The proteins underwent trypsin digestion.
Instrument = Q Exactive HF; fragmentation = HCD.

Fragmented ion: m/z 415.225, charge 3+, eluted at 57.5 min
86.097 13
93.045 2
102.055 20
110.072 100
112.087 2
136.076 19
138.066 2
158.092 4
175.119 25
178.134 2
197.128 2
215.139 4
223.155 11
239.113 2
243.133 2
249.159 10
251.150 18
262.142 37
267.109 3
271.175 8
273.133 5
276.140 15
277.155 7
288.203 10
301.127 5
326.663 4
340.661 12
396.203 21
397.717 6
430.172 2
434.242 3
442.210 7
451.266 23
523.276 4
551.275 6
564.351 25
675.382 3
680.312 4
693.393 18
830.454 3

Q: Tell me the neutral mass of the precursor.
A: The calculation (m/z − 1.00728) × 3 returns 1242.653 Da.

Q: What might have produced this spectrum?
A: HLYHELYLR (prob. 99%)

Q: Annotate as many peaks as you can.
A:
- 110.072: Imm-H
- 564.351: y4
- 175.119: y1
- 451.266: y3
- 396.203: b3-H2O
- 102.055: Imm-E
- 136.076: Imm-Y
- 251.150: b2
- 693.393: y5
- 276.140: b4++
- 86.097: Imm-L/I
- 340.661: b5++
- 223.155: a2
- 249.159: int(LY-CO)
- 288.203: y2
- 271.175: y2-NH3
- 277.155: int(LY)
- 551.275: b4
- 301.127: int(YH)
- 273.133: int(YH-CO)
- 523.276: a4
- 215.139: int(EL-CO)
- 680.312: b5
- 158.092: y1-NH3
- 675.382: y5-H2O
- 267.109: int(HE)
- 830.454: y6
- 434.242: y3-NH3
- 239.113: int(HE-CO)
- 112.087: Imm-R-NH3
- 430.172: int(YHE)
- 243.133: int(EL)

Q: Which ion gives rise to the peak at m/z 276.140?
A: Peak m/z 276.140 -> b4++: the first 4 residues (HLYH), charge 2+.

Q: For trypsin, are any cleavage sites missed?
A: Zero.

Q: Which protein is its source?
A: Large ribosomal subunit protein eL19 (rpl-19, O02639, Caenorhabditis elegans), residues 118 to 126.